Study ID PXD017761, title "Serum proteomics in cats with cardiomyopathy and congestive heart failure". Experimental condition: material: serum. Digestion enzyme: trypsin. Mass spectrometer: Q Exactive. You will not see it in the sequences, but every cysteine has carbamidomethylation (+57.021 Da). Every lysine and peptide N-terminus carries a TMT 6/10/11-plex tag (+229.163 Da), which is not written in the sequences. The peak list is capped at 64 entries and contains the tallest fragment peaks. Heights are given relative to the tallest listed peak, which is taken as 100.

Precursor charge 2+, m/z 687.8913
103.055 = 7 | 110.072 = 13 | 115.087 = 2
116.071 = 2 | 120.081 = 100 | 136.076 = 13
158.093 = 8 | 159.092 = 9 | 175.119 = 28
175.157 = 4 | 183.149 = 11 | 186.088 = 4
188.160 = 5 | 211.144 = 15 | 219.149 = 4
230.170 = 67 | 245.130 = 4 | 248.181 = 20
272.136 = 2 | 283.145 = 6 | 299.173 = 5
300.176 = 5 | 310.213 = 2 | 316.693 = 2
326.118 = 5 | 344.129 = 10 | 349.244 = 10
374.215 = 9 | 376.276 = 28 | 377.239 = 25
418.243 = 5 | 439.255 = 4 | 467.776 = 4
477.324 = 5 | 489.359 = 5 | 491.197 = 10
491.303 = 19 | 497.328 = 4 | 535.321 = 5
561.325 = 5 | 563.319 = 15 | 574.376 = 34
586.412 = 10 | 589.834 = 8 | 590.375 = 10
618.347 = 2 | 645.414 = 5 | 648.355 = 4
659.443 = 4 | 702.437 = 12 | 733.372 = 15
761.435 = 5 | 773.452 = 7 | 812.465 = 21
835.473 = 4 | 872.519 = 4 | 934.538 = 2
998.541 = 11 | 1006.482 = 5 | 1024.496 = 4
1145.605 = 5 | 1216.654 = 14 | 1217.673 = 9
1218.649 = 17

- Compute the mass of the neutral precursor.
  1373.768 Da, the result of (m/z minus 1.00728) times 2.

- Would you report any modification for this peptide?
  No.

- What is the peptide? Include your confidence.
  FWPLVEQAR
Conf.: 99%
Alternatives: nothing close

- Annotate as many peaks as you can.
  y1 +R at 175.119; y3 +QA at 374.215; y7 at 812.465; y8 +W at 998.541; b1 +F at 377.239; b2 +W at 563.319; b4 +PL at 773.452; b5 +V at 872.519; y1-NH3 at 158.093; a1 at 349.244; a2 at 535.321; int PLV at 310.213; int PLVE at 439.255; imm(F) at 120.081; imm(W) at 159.092; cleaved tag at 230.170

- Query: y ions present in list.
  y1, y3, y7 and y8.

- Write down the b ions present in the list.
  b1, b2, b4 and b5.

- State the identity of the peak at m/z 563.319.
  mz=563.319; ion=b2; description=the first 2 residues (FW), charge 1+

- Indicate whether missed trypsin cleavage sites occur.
  None present.